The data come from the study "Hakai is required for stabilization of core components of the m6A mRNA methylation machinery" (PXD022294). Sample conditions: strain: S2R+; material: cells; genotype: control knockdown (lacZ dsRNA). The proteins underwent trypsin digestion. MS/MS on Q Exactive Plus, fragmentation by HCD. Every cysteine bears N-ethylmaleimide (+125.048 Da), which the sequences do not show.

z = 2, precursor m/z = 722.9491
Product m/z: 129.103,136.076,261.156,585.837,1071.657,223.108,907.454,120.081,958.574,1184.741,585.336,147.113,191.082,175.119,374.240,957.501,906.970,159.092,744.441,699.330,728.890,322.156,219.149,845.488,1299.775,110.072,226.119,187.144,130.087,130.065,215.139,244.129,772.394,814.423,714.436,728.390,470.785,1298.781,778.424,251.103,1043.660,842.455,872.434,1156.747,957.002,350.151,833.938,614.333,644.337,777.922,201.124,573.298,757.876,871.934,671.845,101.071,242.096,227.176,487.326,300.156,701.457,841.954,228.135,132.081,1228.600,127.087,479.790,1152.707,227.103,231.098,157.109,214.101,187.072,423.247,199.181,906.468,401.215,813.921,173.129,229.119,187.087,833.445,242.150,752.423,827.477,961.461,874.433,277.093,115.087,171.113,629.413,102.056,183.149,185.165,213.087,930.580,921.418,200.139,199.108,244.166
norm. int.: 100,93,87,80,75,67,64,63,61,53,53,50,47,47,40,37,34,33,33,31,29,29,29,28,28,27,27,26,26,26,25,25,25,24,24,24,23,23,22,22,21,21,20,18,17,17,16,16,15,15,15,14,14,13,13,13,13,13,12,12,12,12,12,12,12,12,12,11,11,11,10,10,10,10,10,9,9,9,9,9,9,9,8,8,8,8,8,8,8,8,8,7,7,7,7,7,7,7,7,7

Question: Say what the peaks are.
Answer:
y1 +K: 147.113
y2 +N: 261.156
y3 +L: 374.240
y4 +L: 487.326
y6 +TL: 701.457
b5: 629.413
b6 +D: 744.441
b7 +T: 845.488
b7^2: 423.247
b8 +L: 958.574
b8^2: 479.790
b9 +L: 1071.657
b10 +L: 1184.741
b11 +N: 1298.781
y1-18: 129.103
y1-17: 130.087
y2-17: 244.129
b7-18: 827.477
b8-18^2: 470.785
a8: 930.580
a9: 1043.660
a10: 1156.747
precursor-17^2: 714.436
imm F: 120.081
b11 M+1: 1299.775

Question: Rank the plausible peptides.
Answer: {"RIVLFDTLLLNK": "probable, 95%", "RIVIFDTLLLNK": "outside chance, 5%"}

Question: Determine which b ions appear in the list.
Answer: b5, b6, b7, b8, b9, b10 and b11.

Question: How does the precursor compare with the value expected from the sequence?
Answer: Compared with the calculated m/z (722.9479), the error amounts to +1.6 ppm.

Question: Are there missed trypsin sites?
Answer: n = 1; after R1.